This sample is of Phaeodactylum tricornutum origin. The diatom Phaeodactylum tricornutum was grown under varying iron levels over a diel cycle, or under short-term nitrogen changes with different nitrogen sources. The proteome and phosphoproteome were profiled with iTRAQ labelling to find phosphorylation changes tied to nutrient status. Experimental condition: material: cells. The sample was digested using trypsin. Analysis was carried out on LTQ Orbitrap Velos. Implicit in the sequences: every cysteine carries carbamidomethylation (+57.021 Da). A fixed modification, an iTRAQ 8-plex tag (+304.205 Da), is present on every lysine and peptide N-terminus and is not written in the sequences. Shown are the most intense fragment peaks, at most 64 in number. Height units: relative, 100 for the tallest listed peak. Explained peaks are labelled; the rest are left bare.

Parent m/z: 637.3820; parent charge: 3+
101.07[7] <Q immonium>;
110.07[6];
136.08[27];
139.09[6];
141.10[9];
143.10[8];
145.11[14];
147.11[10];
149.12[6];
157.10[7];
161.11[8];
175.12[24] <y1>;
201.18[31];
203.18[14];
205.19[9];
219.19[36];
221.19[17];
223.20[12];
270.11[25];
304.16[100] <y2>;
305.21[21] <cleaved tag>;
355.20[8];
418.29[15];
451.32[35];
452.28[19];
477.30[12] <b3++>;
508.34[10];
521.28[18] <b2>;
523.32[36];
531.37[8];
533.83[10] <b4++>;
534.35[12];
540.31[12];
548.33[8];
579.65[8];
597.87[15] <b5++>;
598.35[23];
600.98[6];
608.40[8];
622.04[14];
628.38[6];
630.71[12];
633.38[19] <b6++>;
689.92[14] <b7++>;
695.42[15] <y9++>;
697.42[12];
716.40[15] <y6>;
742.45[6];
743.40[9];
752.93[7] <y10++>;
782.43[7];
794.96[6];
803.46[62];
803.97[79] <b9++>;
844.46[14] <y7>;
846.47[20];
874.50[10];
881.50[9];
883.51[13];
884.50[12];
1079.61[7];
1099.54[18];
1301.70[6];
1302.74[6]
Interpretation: TDKLQALIDER
Estimated confidence: 99%
Molecular formula: C69[13C]14H144N22[15N]2O26
Theoretical neutral mass: 1909.1094 Da
Error: +7.7 ppm
Bonds covered: 9 of 10
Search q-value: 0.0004
Protein: CSC1/OSCA1-like N-terminal transmembrane domain-containing protein (PTTT1_LOCUS23289, A0A8J9SW76)
Species: Phaeodactylum tricornutum
Observed mass: 1909.124 Da
Order not fixed by the main ion series: I8-D9